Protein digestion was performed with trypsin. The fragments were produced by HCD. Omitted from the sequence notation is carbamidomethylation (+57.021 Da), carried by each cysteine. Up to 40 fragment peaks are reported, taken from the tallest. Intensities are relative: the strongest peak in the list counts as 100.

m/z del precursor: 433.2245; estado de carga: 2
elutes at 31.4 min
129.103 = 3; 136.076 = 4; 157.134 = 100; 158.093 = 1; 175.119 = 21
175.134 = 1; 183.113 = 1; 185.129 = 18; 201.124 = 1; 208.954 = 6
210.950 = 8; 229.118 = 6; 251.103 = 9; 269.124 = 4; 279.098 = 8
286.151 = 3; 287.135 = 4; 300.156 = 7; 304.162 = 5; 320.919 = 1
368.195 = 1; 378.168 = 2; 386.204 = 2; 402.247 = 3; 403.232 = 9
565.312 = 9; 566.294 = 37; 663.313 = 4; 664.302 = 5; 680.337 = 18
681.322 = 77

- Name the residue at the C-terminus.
  R = arginine.

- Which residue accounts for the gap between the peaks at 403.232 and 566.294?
  Peak-to-peak difference 163.062; matches tyrosine (Y), residue mass 163.063.

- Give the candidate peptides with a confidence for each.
  AIDYVQ(deam)R (99%)

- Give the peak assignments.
  - y1 +R, 175.119
- y2 +Q(deam), 304.162
- y3 +V, 403.232
- y4 +Y, 566.294
- y5 +D, 681.322
- b2 +AI, 185.129
- b3 +D, 300.156
- y1-NH3, 158.093
- y2-H2O, 286.151
- y2-NH3, 287.135
- y3-NH3, 386.204
- y5-H2O, 663.313
- y5-NH3, 664.302
- a2, 157.134
- internal-ID-CO, 201.124
- internal-ID, 229.118
- internal-DY-CO, 251.103
- internal-DY, 279.098
- internal-DYV, 378.168
- imm Y, 136.076

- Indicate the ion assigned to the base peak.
  The m/z 157.134 peak is a2, meaning the first 2 residues (AI), charge 1+, minus CO.

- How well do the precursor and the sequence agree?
  The calculated m/z comes out at 433.2243, for an error of +0.4 ppm.

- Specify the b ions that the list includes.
  b2 and b3.